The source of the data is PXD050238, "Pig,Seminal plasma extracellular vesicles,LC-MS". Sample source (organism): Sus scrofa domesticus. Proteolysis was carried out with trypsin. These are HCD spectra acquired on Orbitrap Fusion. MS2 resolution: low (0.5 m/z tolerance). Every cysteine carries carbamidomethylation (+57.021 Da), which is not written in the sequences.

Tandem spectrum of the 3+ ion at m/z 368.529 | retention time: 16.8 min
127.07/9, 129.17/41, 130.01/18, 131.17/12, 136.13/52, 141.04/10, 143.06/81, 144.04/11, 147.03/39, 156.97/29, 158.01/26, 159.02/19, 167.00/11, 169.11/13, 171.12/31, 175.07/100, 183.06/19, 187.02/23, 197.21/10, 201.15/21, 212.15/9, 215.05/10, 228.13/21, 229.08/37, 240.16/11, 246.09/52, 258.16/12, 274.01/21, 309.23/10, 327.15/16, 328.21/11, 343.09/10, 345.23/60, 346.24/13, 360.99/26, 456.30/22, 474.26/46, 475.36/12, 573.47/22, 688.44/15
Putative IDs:
- AVSSADVEVAR (high)
Mods: none; Chemical formula: C45H78N14O18; Share of listed intensity explained: 50%; Bonds covered: 7 of 10; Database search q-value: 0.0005; Residues whose order the peaks leave open: A1-V2, S4-A5, E8-V9
Assigned peaks: 143.06 [a2], 171.12 [b2], 175.07 [y1], 228.13 [y2-H2O], 240.16 [b3-H2O], 246.09 [y2], 258.16 [b3], 327.15 [b4-H2O or y3-H2O], 345.23 [y3 or b4], 456.30 [y4-H2O or b10-H2O²⁺], 474.26 [y4], 475.36 [y4 M+1], 573.47 [y5], 688.44 [y6]